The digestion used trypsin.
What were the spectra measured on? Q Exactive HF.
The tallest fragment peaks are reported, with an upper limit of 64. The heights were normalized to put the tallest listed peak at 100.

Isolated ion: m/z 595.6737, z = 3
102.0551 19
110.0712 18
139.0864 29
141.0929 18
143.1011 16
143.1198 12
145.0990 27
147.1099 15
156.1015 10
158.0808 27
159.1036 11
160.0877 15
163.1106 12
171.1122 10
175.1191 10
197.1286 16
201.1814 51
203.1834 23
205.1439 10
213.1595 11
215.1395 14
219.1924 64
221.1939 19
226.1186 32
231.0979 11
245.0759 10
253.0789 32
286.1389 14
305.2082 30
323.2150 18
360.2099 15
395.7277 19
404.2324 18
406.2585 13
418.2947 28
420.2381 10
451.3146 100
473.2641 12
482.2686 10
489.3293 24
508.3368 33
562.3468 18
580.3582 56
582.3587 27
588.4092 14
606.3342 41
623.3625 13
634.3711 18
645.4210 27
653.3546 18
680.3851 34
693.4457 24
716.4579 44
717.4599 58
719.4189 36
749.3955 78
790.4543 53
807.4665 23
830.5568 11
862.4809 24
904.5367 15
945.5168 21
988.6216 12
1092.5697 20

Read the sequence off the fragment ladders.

A neutral mass of 1783.999 Da follows from the precursor at m/z 595.6737 with charge 3+.

y ladder as read from the C-terminus, with water plus a proton (19.018) as the base:
y1 451.3146: +432.2968 = K(+304.21)
y2 580.3582: +129.0436 = E
y3 693.4457: +113.0875 = L/I
From the last y ion to the intact peptide (MH+): 1091.56 = an open gap

b ladder, starting at 1.007 for a proton, read from the N-terminus:
b1 406.2585: +405.2512 = T with the terminal +304.21
b3 634.3711: +228.1126 = a mass that would fit D + L/I, or E + V, or M + P
b4 749.3955: +115.0244 = D
b5 862.4809: +113.0854 = L/I
b7 1092.5697: +230.0888 = a mass that would fit E + T
From: last b ion; to: whole peptide (MH+ - H2O); difference: 674.43 = an open gap

These singly charged ions give only part of the sequence: (itraq8)-T<gap 228.1126>DL<gap 230.0888>LEK(itraq8). L stands for leucine or isoleucine, which have the same mass.

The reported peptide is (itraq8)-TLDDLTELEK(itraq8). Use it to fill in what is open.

Gap 228.1126 -> LD (228.111)
Gap 230.0888 -> TE (230.090)
Calculated mass 1784.003 Da; observed 1783.999 Da.

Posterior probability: 99%
Matched peaks:
ion	m/z
y1	451.3146
y2	580.3582
y3	693.4457
b1	406.2585
b3	634.3711
b4	749.3955
b5	862.4809
b7	1092.5697
y2-H2O	562.3468
b6-H2O	945.5168
imm. E	102.0551